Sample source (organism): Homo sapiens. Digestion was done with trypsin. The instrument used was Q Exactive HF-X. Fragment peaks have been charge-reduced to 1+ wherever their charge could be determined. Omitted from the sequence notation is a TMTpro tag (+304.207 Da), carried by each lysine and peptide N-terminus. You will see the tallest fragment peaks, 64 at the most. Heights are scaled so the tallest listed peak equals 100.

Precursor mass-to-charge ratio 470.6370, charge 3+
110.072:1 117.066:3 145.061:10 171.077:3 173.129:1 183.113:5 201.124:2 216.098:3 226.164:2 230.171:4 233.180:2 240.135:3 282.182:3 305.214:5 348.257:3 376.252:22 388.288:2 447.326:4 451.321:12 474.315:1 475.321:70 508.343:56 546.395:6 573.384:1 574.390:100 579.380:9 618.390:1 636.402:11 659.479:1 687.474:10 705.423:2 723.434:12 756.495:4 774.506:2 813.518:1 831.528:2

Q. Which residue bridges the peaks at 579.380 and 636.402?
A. Taking the difference yields 57.022, in agreement with glycine (G), residue mass 57.021.

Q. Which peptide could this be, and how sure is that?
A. AVVISGAGK, very high, 99%

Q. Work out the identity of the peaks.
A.
b3	574.39
b2	475.32
y2	508.34
b1	376.25
y1	451.32
y5	723.43
y4	636.40
internal SG	145.06
b4	687.47
y3	579.38
a3	546.40
whole tag	305.21
internal IS-H2O	183.11
a2	447.33
b5-H2O	756.50
a1	348.26
internal SGA	216.10
internal SG-CO	117.07
b5	774.51
y5-H2O	705.42
y1 2+	226.16
b6	831.53
internal IS	201.12
b6-H2O	813.52
a4	659.48
internal IS-CO	173.13
y4-H2O	618.39

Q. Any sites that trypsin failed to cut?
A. Missed cleavages: none.

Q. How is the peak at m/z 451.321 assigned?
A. The ion observed at m/z 451.321 is y1. It represents the last residue (K), charge 1+.